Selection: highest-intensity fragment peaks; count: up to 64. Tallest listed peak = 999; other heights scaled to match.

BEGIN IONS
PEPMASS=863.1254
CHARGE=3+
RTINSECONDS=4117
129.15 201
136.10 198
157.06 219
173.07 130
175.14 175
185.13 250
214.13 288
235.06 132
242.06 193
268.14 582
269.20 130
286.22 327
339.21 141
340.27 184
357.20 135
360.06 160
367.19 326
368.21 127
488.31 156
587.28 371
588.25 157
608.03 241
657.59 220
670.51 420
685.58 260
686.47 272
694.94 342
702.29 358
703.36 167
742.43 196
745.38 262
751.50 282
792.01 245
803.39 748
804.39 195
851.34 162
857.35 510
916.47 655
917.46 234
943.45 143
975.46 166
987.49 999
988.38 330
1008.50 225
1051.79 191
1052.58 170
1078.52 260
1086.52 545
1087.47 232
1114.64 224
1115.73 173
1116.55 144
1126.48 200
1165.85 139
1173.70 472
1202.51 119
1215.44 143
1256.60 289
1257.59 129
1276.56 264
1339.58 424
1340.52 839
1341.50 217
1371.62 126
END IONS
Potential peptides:
* QLDQTTQRFNVGLVAITDVQNAR [0.99]
Modifications: none
Chemical formula: C110H183N35O37
Theoretical neutral mass: 2586.3514 Da
Mass error: +1.1 ppm
Cleavages seen: 13 of 22
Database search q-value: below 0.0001
Residues whose order the peaks leave open: Q1-L2, Q4-V11, N21-A22
Fragment matches: 157.06: y1-H2O+; 175.14: y1+; 214.13: a2+; 242.06: b2+; 339.21: b3-H2O+; 357.20: b3+; 360.06: y3+; 488.31: y4+; 587.28: y5+; 588.25: y5+ isotope; 694.94: b12++; 702.29: y6+; 703.36: y6+ isotope; 742.43: b13-H2O++; 751.50: b13++; 792.01: b14-H2O++; 803.39: y7+; 804.39: y7+ isotope; 857.35: precursor-H2O+++; 916.47: y8+; 917.46: y8+ isotope; 943.45: b17++ or a8+; 987.49: y9+; 988.38: y9+ isotope; 1086.52: y10+; 1087.47: y10+ isotope; 1114.64: b20++; 1173.70: y21++; 1215.44: b10-NH3+; 1256.60: y12+; 1257.59: y12+ isotope; 1371.62: b12-NH3+

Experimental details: Digestion protease: trypsin. Instrument: Orbitrap Fusion; fragmentation: HCD. Fragment m/z values are accurate only to about 0.5.